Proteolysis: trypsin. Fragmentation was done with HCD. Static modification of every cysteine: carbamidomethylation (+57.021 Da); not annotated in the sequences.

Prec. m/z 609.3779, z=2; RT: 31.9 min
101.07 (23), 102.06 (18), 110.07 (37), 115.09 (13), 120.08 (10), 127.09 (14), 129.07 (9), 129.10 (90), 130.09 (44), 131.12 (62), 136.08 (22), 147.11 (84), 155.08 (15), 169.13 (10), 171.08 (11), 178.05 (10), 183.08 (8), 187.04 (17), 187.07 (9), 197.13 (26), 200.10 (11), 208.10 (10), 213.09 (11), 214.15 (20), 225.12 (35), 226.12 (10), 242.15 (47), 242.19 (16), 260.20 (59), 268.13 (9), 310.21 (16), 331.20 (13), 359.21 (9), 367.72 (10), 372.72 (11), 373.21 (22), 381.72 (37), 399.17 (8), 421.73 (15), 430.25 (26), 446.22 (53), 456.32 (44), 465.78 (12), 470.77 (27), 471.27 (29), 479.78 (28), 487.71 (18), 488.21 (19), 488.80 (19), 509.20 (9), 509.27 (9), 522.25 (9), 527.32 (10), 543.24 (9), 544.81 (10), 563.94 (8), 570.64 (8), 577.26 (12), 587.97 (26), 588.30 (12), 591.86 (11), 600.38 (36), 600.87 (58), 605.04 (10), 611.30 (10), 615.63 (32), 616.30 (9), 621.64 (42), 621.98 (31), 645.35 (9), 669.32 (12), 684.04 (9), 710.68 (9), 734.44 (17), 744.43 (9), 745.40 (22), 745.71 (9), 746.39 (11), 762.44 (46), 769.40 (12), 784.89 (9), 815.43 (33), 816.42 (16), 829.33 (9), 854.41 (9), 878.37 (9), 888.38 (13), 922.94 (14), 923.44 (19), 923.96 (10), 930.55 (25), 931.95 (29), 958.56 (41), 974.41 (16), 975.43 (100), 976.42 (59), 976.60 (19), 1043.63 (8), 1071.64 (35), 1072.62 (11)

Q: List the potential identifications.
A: {"QIHRQVPVLK": "95%"}

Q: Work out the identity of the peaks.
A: 129.10: y1-H2O; 147.11: y1; 260.20: y2; 600.87: prec-NH3 2+; 242.15: b2; 130.09: y1-NH3; 456.32: y4; 958.56: b8; 381.72: b6 2+; 110.07: H immonium; 600.38: prec-H2O 2+; 1071.64: b9; 225.12: b2-NH3; 471.27: b8-NH3 2+; 479.78: b8 2+; 470.77: b8-H2O 2+; 430.25: b7 2+; 197.13: int(VP); 101.07: a1; 373.21: b6-NH3 2+; 214.15: a2; 488.80: y8 2+; 976.60: y8; 242.19: y2-H2O; 310.21: int(PVL); 421.73: b7-NH3 2+; 372.72: b6-H2O 2+; 169.13: int(VP-CO); 527.32: b9-H2O 2+; 645.35: b5-H2O; 744.43: b6-H2O

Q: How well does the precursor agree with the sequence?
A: By calculation the m/z is 609.3775, which means an error of +0.7 ppm.

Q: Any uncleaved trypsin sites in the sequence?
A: It contains 1, located after R4.